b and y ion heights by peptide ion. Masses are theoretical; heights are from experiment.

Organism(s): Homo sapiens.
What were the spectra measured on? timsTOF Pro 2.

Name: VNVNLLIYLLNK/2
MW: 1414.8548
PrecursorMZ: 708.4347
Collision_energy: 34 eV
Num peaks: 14
313.1870 83 b3
374.2398 68 y3
427.2299 76 b4
487.3239 65 y4
540.3140 71 b5
650.3872 56 y5
653.3981 36 b6
763.4713 97 y6
876.5553 72 y7
929.5455 75 b8
989.6394 30 y8
1103.6823 64 y9
1155.7136 52 b10
1202.7507 100 y10

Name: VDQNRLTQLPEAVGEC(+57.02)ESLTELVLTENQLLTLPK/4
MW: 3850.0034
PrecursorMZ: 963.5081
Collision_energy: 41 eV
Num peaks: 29
244.1656 100 y2
357.2496 41 y3
457.2041 67 b4
458.2973 61 y4
534.7935 72 b9^2+
571.3813 94 y5
578.8323 95 y10^2+
583.3198 87 b10^2+
635.3743 43 y11^2+
647.8411 73 b11^2+
683.3597 65 b12^2+
684.4655 14 y6
726.3893 53 b6
732.8939 56 b13^2+
825.9259 52 b15^2+
827.4370 59 b7
926.5670 72 y8
955.4955 50 b8
956.5537 15 y17^2+
1055.6095 68 y9
1068.5796 17 b9
1101.0903 63 y19^2+
1156.6572 59 y10
1185.5657 46 b21^2+
1242.1078 91 b22^2+
1243.6566 33 y22^2+
1365.7122 51 b12
1368.8097 57 y12
1464.7805 66 b13

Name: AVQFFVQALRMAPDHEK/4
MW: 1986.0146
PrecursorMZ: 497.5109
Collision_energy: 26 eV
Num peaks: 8
299.1714 61 b3
413.2143 69 y3
584.3006 89 y10^2+
625.2940 75 y5
648.3299 82 y11^2+
697.8641 83 y12^2+
771.3983 100 y13^2+
844.9325 67 y14^2+

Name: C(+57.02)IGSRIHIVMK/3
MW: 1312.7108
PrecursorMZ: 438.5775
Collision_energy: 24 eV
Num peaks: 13
278.1533 30 y2
377.2217 54 y3
412.7134 52 b7^2+
469.2555 33 b8^2+
490.3058 6 y4
520.8053 100 y9^2+
574.2766 27 b5
577.3474 31 y10^2+
627.3647 33 y5
687.3607 20 b6
740.4487 34 y6
824.4196 20 b7
937.5037 19 b8

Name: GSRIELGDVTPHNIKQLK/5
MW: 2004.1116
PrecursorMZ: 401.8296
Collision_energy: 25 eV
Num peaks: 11
301.1619 100 b3
440.7718 67 y7^2+
489.2982 59 y8^2+
543.2885 55 b5
629.4344 27 y5
656.3726 22 b6
675.3804 63 y12^2+
743.4774 47 y6
828.4210 35 b8
880.5363 34 y7
977.5891 20 y8

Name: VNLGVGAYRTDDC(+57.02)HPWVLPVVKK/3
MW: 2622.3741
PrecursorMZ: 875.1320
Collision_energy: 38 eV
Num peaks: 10
533.3446 74 y9^2+
681.8894 100 y11^2+
779.8570 82 b14^2+
782.5499 75 y7
968.6292 22 y8
1027.4993 64 b18^2+
1065.6819 49 y9
1071.0516 76 y18^2+
1125.5598 48 b20^2+
1175.0941 62 b21^2+

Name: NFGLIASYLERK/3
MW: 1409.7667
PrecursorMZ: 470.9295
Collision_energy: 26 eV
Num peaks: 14
262.1186 40 b2
398.2216 72 y6^2+
432.2565 85 y3
433.7402 6 y7^2+
490.2822 70 y8^2+
545.3406 51 y4
546.8242 58 y9^2+
575.3350 79 y10^2+
648.8691 78 y11^2+
708.4039 29 y5
795.4359 69 y6
866.4407 42 b8
866.4730 100 y7
979.5571 31 y8

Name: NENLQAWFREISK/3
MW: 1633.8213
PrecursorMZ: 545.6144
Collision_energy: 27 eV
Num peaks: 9
244.0928 88 b2
471.2198 46 b4
518.7823 100 y8^2+
582.8116 77 y9^2+
632.3726 7 y5
639.3537 74 y10^2+
696.3751 68 y11^2+
965.5203 45 y7
1036.5575 96 y8

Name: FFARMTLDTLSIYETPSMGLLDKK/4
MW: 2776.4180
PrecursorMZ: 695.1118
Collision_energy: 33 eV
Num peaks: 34
275.2078 52 y2
295.1441 44 b2
390.2347 65 y3
491.7444 49 b8^2+
494.7784 62 y9^2+
503.3188 44 y4
522.2823 41 b4
542.2682 75 b9^2+
545.3022 60 y10^2+
598.8102 56 b10^2+
609.8235 48 y11^2+
653.3228 32 b5
673.4243 46 y6
691.3552 87 y12^2+
747.8973 48 y13^2+
754.3705 58 b6
791.4133 67 y14^2+
804.4648 50 y7
847.9553 50 y15^2+
867.4545 38 b7
891.4968 26 y8
895.4451 41 b15^2+
898.4791 45 y16^2+
943.9715 53 b16^2+
955.9926 5 y17^2+
982.4815 40 b8
987.4875 42 b17^2+
988.5496 100 y9
1083.5292 71 b9
1089.5973 36 y10
1196.6133 19 b10
1218.6399 28 y11
1283.6453 49 b11
1381.7031 10 y12